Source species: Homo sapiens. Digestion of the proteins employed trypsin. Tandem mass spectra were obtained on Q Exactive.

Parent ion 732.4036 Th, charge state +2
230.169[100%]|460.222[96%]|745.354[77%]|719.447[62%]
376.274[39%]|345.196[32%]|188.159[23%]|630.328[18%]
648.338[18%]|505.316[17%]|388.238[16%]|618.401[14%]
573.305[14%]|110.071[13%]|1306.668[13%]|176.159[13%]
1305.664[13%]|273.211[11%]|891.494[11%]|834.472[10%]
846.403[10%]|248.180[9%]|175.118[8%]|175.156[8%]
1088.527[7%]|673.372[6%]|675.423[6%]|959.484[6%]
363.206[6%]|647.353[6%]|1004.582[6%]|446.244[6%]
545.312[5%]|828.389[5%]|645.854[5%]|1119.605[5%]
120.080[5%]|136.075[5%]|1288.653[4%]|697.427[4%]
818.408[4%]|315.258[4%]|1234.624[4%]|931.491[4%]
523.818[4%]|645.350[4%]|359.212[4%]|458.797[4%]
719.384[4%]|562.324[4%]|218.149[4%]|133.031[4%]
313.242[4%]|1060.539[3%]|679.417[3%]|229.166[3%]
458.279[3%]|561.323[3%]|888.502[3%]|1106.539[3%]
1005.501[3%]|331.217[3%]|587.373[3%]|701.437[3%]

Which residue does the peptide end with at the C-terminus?
The residue is lysine (K).

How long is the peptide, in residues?
It contains 9 residues.

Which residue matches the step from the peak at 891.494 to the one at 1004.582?
Observed 113.088, residue mass 113.084, matched to leucine or isoleucine (L/I).

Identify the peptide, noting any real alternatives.
1. [TMT6plex]-DDLGN[Deamidated]TLEK[TMT6plex] [very strong]

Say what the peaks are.
* 230.169 = intact tag
* 345.196 = b1
* 376.274 = y1
* 460.222 = b2
* 505.316 = y2
* 545.312 = a3
* 573.305 = b3
* 618.401 = y3
* 630.328 = b4
* 701.437 = y4-H2O
* 719.447 = y4
* 745.354 = b5
* 818.408 = a6
* 828.389 = b6-H2O
* 834.472 = y5
* 846.403 = b6
* 891.494 = y6
* 931.491 = a7
* 959.484 = b7
* 1004.582 = y7
* 1060.539 = a8
* 1088.527 = b8
* 1119.605 = y8

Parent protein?
Isoform 2 of Core histone macro-H2A.1 (MACROH2A1, O75367-1), residues 227 to 235.

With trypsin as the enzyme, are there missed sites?
Zero missed sites.

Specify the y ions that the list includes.
y1, y2, y3, y4, y5, y6, y7 and y8.

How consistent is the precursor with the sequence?
Taking 732.4033 as the calculated m/z, the error equals +0.4 ppm.